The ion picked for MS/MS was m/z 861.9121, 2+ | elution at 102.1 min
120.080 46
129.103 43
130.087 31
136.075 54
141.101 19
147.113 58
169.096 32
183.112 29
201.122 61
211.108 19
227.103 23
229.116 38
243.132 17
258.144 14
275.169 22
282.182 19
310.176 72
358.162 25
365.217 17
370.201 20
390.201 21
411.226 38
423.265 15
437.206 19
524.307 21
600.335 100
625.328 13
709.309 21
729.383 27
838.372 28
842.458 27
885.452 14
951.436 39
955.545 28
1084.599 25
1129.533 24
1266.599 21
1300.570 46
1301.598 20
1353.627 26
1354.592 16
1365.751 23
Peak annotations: no assignments
ID: unknown
Measured neutral mass: 1721.810 Da

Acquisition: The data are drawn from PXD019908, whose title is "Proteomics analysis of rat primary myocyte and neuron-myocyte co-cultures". Taxonomy: Rattus norvegicus. Sample conditions: material: neonatal cardiomyocyte and sympathetic neuron co-culture cells; treatment: co-culture with sympathetic stellate neurons. Protease: trypsin. Analysis was carried out on Q Exactive.